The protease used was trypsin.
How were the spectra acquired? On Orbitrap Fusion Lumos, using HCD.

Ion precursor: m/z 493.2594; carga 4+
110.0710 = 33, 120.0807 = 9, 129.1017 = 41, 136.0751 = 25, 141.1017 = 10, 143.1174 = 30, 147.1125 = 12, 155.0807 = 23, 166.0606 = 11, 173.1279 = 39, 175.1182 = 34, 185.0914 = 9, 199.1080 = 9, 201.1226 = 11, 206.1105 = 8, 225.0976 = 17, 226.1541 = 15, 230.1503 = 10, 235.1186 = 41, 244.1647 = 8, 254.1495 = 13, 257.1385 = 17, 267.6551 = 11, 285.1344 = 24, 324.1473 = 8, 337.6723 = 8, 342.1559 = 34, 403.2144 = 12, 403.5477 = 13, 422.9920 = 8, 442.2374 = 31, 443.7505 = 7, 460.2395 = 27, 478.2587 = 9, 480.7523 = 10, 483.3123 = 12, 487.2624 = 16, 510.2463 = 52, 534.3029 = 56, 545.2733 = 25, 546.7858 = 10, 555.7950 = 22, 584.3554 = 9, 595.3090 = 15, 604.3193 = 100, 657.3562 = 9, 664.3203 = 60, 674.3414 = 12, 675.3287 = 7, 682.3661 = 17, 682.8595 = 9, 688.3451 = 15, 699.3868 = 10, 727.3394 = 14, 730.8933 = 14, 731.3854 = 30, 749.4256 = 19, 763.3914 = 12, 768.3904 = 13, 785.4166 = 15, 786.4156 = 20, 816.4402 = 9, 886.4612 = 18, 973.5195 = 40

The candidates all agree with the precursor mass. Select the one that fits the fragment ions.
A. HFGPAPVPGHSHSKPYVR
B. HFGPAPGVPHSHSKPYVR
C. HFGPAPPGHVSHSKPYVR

Answer: B
The counts of b and y ions that match are 13 for A, 17 for B and 12 for C.

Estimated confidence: 99%
Peaks accounted for: 110.0710 -> H immonium; 120.0807 -> F immonium; 136.0751 -> Y immonium; 155.0807 -> internal-GP; 175.1182 -> y1; 225.0976 -> internal-HS; 226.1541 -> internal-KP; 235.1186 -> internal-PH; 254.1495 -> internal-PGV; 257.1385 -> a2; 267.6551 -> y4++; 285.1344 -> b2; 324.1473 -> b3-H2O; 342.1559 -> b3; 403.2144 -> y10+++; 403.5477 -> y10+++ iso1; 443.7505 -> y7++; 478.2587 -> y8-H2O++; 487.2624 -> y8++; 510.2463 -> b5; 534.3029 -> y4; 546.7858 -> y9-H2O++; 555.7950 -> y9++; 595.3090 -> y10-H2O++; 604.3193 -> y10++; 664.3203 -> b7; 674.3414 -> internal-PHSHSK; 682.3661 -> y12++; 730.8933 -> y13++; 749.4256 -> y6; 763.3914 -> b8; 973.5195 -> y8